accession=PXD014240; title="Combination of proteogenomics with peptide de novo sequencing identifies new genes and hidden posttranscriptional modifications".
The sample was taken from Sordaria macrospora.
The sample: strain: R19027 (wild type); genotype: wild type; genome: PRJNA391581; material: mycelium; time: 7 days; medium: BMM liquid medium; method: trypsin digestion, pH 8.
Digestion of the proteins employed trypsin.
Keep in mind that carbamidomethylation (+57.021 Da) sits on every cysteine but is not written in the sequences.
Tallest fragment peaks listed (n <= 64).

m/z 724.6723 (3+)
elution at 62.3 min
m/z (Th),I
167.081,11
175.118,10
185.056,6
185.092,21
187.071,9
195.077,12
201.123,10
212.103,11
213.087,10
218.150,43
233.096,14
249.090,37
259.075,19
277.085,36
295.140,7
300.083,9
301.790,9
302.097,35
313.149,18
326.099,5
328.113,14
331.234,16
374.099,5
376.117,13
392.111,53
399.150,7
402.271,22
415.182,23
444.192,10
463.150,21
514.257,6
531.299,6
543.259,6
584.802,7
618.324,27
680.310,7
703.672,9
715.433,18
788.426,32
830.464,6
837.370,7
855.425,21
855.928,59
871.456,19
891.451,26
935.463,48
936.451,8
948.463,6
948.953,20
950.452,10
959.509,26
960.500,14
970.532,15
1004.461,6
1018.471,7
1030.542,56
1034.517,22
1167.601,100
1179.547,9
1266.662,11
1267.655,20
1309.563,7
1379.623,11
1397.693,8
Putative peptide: M[+15.9949]EDAPNTMVHAEDLAEALAK [0.99]
PTMs: oxidation on M1 | Calculated mass: 2170.9875 Da | Precursor error: +3.5 ppm | Intensity explained: 51% | Cleavages seen: 12 of 19 | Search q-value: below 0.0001 | Residues whose order the peaks leave open: M1-E2, P5-M8, L14-E16, A19-K20
Annotation:
201.12 y2-17
212.10 int PN
213.09 b2-64
218.15 y2
233.10 int TM
249.09 a2
259.08 b2-18
277.09 b2
295.14 int PNT-18
313.15 int PNT
328.11 b3-64
331.23 y3
374.10 b3-18
392.11 b3
399.15 b4-64
402.27 y4
444.19 int PNTM
463.15 b4
543.26 int PNTMV
715.43 y7
830.46 y8
855.43 y16^2
948.46 y18^2
959.51 y9
1030.54 y10
1167.60 y11
1266.66 y12
Probable second peptide in the scan: DADLVM[+15.9949]GLSGEAVR, 2+, precursor 724.85. Ions: y1 175.12, b2 187.07, b3 302.10, b4 415.18, y6 618.32, y8 788.43, y9 935.46